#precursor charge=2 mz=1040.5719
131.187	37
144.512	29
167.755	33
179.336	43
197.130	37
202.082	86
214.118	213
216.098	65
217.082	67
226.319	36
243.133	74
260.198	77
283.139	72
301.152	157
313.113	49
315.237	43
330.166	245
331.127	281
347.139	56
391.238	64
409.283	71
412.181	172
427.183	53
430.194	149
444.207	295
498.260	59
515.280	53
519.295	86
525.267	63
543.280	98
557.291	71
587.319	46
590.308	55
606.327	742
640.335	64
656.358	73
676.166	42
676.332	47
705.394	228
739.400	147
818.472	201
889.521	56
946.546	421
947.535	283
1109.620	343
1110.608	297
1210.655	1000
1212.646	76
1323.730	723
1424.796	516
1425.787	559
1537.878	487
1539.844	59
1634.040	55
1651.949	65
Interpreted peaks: 260.198 is y(2) +LK; 391.238 is y(3) +M; 519.295 is y(4) +Q; 606.327 is y(5) +S; 705.394 is y(6) +V; 818.472 is y(7) +L; 889.521 is y(8) +A; 946.546 is y(9) +G; 1109.620 is y(10) +Y; 1210.655 is y(11) +T; 1323.730 is y(12) +L; 1424.796 is y(13) +T; 1537.878 is y(14) +L; 214.118 is b(2) +VN; 301.152 is b(3) +S; 430.194 is b(4) +E; 543.280 is b(5) +L; 656.358 is b(6) +L; 283.139 is b(3)-H2O; 412.181 is b(4)-H2O; 525.267 is b(5)-H2O; 739.400 is b(7)-H2O; 515.280 is a(5); 202.082 is int NS; 216.098 is int SQ; 217.082 is int SE; 243.133 is int EL; 313.113 is int NSE-H2O; 330.166 is int SEL; 331.127 is int NSE; 347.139 is int SQM; 444.207 is int NSEL
Assignment: VNSELLTLTYGALVSQMLK
P(correct): 99%
Other candidates: n/a
Modifications: none
Theoretical neutral mass: 2079.1286 Da
Precursor mass error: +0.3 ppm
Intensity explained: 77%
Neutral mass: 2079.129 Da
Order not fixed by the main ion series: V1-N2, L18-K19

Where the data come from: Species listed for the study: Spodoptera frugiperda and Trichoplusia ni. Conditions of this sample: strain: High Five; material: cells; extract: tryptic peptides, high pH reversed-phase prefractionated; method: MaxQuant Andromeda peak list, HCD FTMS. The proteins had been digested by trypsin. Note that fragments of known charge are reported as if singly charged.